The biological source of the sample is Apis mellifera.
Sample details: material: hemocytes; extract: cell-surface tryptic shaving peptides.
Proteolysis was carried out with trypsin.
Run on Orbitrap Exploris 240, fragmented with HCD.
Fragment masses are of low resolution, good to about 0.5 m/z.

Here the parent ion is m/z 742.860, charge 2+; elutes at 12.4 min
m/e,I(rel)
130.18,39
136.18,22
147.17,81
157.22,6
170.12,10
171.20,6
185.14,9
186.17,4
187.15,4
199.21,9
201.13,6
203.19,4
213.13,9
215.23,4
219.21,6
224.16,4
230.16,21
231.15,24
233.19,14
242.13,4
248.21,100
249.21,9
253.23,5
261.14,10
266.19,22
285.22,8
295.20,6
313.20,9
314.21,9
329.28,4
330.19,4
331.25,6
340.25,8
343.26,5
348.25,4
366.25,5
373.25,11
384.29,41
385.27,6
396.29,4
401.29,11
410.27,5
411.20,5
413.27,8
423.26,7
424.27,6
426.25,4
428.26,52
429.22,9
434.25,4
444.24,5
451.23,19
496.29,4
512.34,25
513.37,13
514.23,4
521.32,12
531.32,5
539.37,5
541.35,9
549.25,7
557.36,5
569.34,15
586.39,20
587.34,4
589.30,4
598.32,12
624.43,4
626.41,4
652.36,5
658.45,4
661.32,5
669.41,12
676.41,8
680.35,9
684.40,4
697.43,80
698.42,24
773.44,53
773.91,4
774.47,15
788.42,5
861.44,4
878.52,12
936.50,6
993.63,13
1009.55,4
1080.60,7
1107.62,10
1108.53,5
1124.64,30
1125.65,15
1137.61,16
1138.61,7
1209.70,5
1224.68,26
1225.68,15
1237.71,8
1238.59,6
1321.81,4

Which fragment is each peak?
147.17 y1 +Q; 248.21 y2 +T; 788.42 y7; 384.29 b3 +VFH; 512.34 b4 +Q; 569.34 b5 +G; 697.43 b6 +Q; 1009.55 b9 +PTN; 1124.64 b10 +D; 1237.71 b11 +I; 231.15 y2-17; 343.26 y3-18; 366.25 b3-18; 680.35 b6-17; 878.52 b8-17; 1107.62 b10-17; 219.21 a2; 541.35 a5; 669.41 a6; 1209.70 a11; 230.16 y2-18 or b2-17; 385.27 b3 iso1; 698.42 b6 iso1; 1108.53 b10-17 iso1; 1125.65 b10 iso1

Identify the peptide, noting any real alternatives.
VFHQGQPTNDITQ
Match probability: 99%
Competing matches: none

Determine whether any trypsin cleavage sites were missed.
No, none.

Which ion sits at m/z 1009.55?
m/z 1009.55, ion b9, the first 9 residues (VFHQGQPTN), charge 1+.